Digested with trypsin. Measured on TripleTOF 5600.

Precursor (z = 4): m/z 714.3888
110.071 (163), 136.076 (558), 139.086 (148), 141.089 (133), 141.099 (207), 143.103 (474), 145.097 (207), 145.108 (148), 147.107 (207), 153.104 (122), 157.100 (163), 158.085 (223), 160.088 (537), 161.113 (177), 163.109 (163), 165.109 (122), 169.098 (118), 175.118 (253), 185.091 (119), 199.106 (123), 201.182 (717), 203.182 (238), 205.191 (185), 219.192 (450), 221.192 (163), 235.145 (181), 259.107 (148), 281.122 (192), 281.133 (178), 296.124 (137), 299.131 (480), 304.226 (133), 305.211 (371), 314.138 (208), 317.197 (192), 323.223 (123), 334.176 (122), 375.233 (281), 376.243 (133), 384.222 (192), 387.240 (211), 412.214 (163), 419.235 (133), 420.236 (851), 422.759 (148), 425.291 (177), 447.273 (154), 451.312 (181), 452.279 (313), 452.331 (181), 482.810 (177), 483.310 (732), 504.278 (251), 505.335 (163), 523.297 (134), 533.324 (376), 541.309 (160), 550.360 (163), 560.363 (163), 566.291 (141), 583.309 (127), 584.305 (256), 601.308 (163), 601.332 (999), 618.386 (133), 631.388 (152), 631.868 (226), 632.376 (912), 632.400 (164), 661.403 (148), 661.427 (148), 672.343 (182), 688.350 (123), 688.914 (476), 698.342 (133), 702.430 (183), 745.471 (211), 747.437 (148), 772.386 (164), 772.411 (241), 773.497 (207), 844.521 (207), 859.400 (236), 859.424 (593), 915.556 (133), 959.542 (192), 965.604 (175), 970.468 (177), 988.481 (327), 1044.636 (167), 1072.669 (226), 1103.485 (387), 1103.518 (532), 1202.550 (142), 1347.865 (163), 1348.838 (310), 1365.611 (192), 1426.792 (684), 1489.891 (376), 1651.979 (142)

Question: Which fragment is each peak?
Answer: {"175.118": "y1 +R", "375.233": "y3 +SI", "504.278": "y4 +E", "601.332": "y5 +P", "772.386": "y7 +GN", "859.424": "y8 +S", "988.481": "y9 +E", "1103.485": "y10 +D", "1202.550": "y11 +V", "1365.611": "y12 +Y", "420.236": "b1 +[iTRAQ8plex]-D", "533.324": "b2 +L", "965.604": "b3 +K[iTRAQ8plex]", "483.310": "b3^2+", "632.376": "b6^2+ +PSN", "688.914": "b7^2+ +I", "1489.891": "b8 +L", "745.471": "b8^2+", "583.309": "y5-H2O", "584.305": "y5-NH3", "698.342": "y6-NH3", "970.468": "y9-H2O", "505.335": "a2", "281.122": "int(PSN-H2O)", "299.131": "int(PSN)", "412.214": "int(PSNI)", "136.076": "Imm-Y", "305.211": "intact tag"}

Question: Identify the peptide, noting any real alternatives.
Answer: [iTRAQ8plex]-DLK[iTRAQ8plex]PSNILYVDESGNPESIR (0.99)

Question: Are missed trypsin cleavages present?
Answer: Missed cleavages: none.